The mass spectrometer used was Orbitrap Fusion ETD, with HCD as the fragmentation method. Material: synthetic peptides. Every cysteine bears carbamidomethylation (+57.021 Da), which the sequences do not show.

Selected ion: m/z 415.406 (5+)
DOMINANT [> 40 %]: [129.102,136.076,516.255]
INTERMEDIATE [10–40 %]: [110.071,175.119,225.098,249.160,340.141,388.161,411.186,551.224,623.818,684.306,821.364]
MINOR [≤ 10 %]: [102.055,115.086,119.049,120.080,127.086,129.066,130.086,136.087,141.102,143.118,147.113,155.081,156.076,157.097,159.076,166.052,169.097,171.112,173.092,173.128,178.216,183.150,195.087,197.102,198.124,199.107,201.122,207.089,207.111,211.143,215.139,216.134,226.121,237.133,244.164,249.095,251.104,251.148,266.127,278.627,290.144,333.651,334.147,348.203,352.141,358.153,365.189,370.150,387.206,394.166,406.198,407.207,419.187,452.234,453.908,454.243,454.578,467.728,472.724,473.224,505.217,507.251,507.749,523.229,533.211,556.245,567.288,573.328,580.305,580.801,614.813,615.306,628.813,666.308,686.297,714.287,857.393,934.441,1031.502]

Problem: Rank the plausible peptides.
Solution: HSYYYISKPIHQHEDR
Certainty: 99%

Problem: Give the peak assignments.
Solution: 175.119 (y1) | 290.144 (y2) | 419.187 (y3) | 556.245 (y4) | 278.627 (y4++) | 684.306 (y5) | 821.364 (y6) | 411.186 (y6++) | 934.441 (y7) | 467.728 (y7++) | 1031.502 (y8) | 516.255 (y8++) | 580.305 (y9++) | 387.206 (y9+++) | 623.818 (y10++) | 453.908 (y11+++) | 225.098 (b2) | 388.161 (b3) | 551.224 (b4) | 714.287 (b5) | 333.651 (y5-H2O++) | 334.147 (y5-NH3++) | 507.251 (y8-H2O++) | 614.813 (y10-H2O++) | 615.306 (y10-NH3++) | 207.089 (b2-H2O) | 370.150 (b3-H2O) | 533.211 (b4-H2O) | 197.102 (a2) | 523.229 (a4) | 686.297 (a5) | 173.128 (int. IS-CO) | 183.150 (int. PI-CO) | 198.124 (int. SK-H2O) | 201.122 (int. IS) | 211.143 (int. PI) | 216.134 (int. SK) | 251.104 (int. SY) | 251.148 (int. IH) | 266.127 (int. HQ) | 348.203 (int. PIH) | 102.055 (imm(E)) | 110.071 (imm(H)) | 136.076 (imm(Y)) | 454.243 (y11+++ iso1) | 454.578 (y11+++ iso2) | 580.801 (y9++ iso1)

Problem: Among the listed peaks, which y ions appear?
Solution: y1, y2, y3, y4, y5, y6, y7, y8, y9, y10 and y11.

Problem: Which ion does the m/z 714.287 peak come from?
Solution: The ion b5 accounts for m/z 714.287: the first 5 residues (HSYYY), charge 1+.

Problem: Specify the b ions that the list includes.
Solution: b2, b3, b4 and b5.